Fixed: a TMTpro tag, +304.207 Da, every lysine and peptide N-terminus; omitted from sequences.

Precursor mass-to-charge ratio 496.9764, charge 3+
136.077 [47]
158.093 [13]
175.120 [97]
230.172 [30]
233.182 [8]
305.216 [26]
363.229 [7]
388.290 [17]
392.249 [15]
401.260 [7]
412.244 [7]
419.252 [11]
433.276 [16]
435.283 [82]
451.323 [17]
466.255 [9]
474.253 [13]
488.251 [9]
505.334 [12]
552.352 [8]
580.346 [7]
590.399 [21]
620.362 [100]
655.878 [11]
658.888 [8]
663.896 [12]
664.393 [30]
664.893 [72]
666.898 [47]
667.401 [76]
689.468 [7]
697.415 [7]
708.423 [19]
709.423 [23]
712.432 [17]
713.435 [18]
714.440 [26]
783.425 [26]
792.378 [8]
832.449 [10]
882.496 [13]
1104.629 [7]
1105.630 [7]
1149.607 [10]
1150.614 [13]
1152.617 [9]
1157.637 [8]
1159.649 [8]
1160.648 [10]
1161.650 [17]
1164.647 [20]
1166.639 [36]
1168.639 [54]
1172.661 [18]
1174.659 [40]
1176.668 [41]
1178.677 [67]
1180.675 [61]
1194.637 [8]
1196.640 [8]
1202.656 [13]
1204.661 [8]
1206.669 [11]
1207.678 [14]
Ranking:
  SLDYVKR (98%)
Modifications: only the fixed ones
Chemical formula: C55[13C]14H115N13[15N]4O18
Explained intensity: 31%
Protein match: LanC-like protein 2 (Lancl2, Q9JJK2)
Protein positions: 129-135
Organism: Mus musculus
Observed mass: 1487.907 Da
Order not fixed by the main ion series: none
Ion assignments:
Y immonium: 136.077
y1-17: 158.093
y1: 175.120
cleaved tag: 305.216
b1: 392.249
y4^2: 435.283
b2: 505.334
y2-17: 590.399
b3: 620.362
y3-17: 689.468
b4: 783.425
b5: 882.496

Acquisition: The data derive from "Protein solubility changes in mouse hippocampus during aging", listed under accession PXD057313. organism=Mus musculus. Sample conditions: run type: fraction series; material: hippocampus; fraction: 8. The proteins underwent trypsin digestion. Note that the data were acquired on Orbitrap Exploris 480 with HCD fragmentation.